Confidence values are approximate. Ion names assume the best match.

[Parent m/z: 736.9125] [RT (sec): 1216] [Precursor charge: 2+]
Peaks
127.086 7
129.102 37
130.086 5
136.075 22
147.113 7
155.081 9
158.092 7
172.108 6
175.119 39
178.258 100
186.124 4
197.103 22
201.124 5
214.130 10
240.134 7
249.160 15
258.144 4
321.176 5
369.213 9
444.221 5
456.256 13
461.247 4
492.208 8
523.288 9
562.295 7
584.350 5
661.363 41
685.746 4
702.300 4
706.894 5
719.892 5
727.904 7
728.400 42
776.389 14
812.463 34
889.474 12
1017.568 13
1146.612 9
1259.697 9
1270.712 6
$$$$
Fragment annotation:
  158.09 y1-NH3
  175.12 y1
  197.10 b2-NH3
  201.12 internal-VT
  214.13 b2
  240.13 internal-EK-H2O
  258.14 internal-EK
  444.22 y4-NH3
  456.26 b4
  461.25 y4
  562.30 y5
  584.35 b5
  661.36 y6
  727.90 precursor-H2O(2+)
  728.40 precursor-NH3(2+)
  776.39 y7
  812.46 b7
  889.47 y8
  1017.57 y9
  1146.61 y10
  1259.70 y11
Candidates, best first:
1. GRIEKLDVTSQAR, firm
Modifications: none
Formula: C61H109N21O21
Theoretical neutral mass: 1471.8107 Da
Error: -0.2 ppm
Matched intensity: 54%
Bond coverage: 9 of 12
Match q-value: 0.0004
Measured neutral mass: 1471.810 Da
Order not fixed by the main ion series: G1-R2, S10-A12

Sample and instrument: The protein sample was treated with trypsin for digestion. Fragmentation by HCD; spectra measured on Orbitrap Fusion Lumos.